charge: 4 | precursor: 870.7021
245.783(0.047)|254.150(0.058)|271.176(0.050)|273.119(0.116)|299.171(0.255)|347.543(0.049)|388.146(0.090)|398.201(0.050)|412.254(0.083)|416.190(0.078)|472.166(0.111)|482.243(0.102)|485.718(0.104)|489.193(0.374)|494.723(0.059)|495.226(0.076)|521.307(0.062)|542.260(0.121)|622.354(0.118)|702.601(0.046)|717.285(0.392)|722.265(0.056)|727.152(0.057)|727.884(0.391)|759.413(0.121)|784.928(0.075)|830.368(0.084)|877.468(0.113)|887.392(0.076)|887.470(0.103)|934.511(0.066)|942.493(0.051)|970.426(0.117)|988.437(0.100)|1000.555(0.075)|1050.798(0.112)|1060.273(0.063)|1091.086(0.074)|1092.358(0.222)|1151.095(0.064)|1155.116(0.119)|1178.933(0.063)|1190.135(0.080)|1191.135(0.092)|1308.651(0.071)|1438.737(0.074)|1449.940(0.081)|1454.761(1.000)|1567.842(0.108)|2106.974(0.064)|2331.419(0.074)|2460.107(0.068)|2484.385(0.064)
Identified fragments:
521.31  y4
622.35  y5 +T
759.41  y6 +H
887.47  y7 +Q
1000.56  y8 +I
1454.76  y12
727.88  y12(2+)
1567.84  y13 +L
1190.14  y22(2+)
273.12  b2 +[Carbamidomethyl]-TN
388.15  b3 +D
489.19  b4 +T
717.29  b6 +PM
830.37  b7 +I
887.39  b8 +G
988.44  b9 +T
472.17  b4-NH3
970.43  b9-H2O
299.17  int. LNA
412.25  int. LLNA
Assignment: [Carbamidomethyl]-TNDTPMIGTLAGANSLLNALPEEVIQHTFNLK
Confidence: low
Next best: none
Measured neutral mass: 3478.779 Da

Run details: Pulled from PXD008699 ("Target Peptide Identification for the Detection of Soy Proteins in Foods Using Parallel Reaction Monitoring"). Sample origin: Glycine max. Conditions of this sample: material: seed (soy ingredient); extract: Tris-HCl urea DTT PVPP buffer, tryptic digest. Proteins were cut into peptides with trypsin. The spectra come from Q Exactive, and fragmentation was by HCD.